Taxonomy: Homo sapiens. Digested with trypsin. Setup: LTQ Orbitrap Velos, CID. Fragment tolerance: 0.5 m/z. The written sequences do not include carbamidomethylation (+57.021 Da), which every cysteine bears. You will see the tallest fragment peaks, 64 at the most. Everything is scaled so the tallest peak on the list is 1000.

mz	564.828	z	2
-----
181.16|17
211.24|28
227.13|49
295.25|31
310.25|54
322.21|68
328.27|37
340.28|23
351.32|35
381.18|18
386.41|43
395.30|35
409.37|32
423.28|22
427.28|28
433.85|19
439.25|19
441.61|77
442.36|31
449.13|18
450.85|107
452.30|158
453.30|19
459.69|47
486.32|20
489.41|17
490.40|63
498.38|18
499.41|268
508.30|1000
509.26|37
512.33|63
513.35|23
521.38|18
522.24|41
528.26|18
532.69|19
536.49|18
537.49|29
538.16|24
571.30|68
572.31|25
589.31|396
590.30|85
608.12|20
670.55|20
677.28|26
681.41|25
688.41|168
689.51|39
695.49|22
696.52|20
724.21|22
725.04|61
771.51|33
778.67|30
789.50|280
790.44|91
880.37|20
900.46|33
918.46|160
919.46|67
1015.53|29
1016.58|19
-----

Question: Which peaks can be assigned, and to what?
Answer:
* 181.16 = y1
* 211.24 = b2
* 295.25 = y5(2+)
* 322.21 = b3-18
* 340.28 = b3
* 351.32 = y3
* 395.30 = y7(2+)
* 423.28 = b4-18
* 450.85 = y8-18(2+)
* 452.30 = y4
* 453.30 = y4 13C
* 499.41 = y9-18(2+)
* 508.30 = y9(2+)
* 512.33 = a5
* 522.24 = b5-18
* 571.30 = y5-18
* 589.31 = y5
* 590.30 = y5 13C
* 677.28 = b6
* 688.41 = y6
* 689.51 = y6 13C
* 771.51 = y7-18
* 789.50 = y7
* 790.44 = y7 13C
* 900.46 = y8-18
* 918.46 = y8
* 919.46 = y8 13C
* 1015.53 = y9
* 1016.58 = y9 13C

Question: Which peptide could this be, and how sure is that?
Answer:
#1 LPETVHTAVR[Label:13C(6)] (0.99)

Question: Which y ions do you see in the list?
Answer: y1, y3, y4, y5, y6, y7, y8 and y9.

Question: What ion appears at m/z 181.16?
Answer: m/z 181.16 = y1; the last residue (R), charge 1+.

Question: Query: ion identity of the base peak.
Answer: The ion y9(2+) accounts for m/z 508.30: the last 9 residues (PETVHTAVR), charge 2+.